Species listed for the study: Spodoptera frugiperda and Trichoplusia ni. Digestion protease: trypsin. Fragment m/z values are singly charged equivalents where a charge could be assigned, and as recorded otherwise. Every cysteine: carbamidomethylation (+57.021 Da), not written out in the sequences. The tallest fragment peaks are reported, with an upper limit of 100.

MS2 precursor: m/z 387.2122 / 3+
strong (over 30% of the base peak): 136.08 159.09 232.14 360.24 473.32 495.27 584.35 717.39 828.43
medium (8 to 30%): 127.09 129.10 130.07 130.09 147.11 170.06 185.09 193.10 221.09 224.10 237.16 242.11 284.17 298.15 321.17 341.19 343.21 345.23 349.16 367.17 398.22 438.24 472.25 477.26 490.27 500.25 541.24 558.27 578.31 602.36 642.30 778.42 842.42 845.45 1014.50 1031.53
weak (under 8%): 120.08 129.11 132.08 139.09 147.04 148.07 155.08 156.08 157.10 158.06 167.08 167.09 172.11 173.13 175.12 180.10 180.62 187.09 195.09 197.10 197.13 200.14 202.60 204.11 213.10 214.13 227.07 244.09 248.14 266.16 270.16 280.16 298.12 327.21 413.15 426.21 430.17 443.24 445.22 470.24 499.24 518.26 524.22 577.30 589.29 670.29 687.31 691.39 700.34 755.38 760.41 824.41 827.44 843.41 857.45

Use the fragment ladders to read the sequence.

In neutral form, the 3+ precursor at m/z 387.2122 has a mass of 1158.615 Da.

y-ion ladder, read starting at the C-terminus, from H2O plus a proton (19.018):
y1 147.11: +128.09 = K
y3 360.24: +213.13 = tentatively G + R, or N + V, order unknown
y4 473.32: +113.08 = L/I
y5 602.36: +129.04 = E
y6 717.39: +115.03 = D
y7 845.45: +128.06 = Q
y8 1031.53: +186.08 = W
Whole peptide (MH+) minus the last y ion: 128.09 = K

For the b series, read from the N-terminus and start from a proton (1.007):
b? 443.24: +442.23 = a gap that this step does not resolve
b? 558.27: +115.03 = D
b? 687.31: +129.04 = E

So far the sequence reads KWQDEL<gap 213.13>K, with masses in place of the unread parts. L stands for leucine or isoleucine, which have the same mass.

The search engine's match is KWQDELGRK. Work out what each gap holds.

GR weighs 213.123, for the gap of 213.13.
The peptide's calculated mass is 1158.615 Da.

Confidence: high
Matched peaks: 360.24 (y_3), 473.32 (y_4), 584.35 (y_5-H2O), 159.09 (Imm-W), 717.39 (y_6), 828.43 (y_7-NH3), 129.10 (y_1-H2O), 558.27 (b_4), 845.45 (y_7), 541.24 (b_4-NH3), 602.36 (y_5), 1031.53 (y_8), 237.16 (y_4++), 147.11 (y_1), 343.21 (y_3-NH3), 1014.50 (y_8-NH3), 298.15 (b_2-NH3), 130.09 (y_1-NH3), 443.24 (b_3), 426.21 (b_3-NH3), 670.29 (b_5-NH3), 687.31 (b_5), 430.17 (int. WQD), 180.62 (y_3++), 129.11 (Imm-R), 827.44 (y_7-H2O), 172.11 (y_3-NH3++)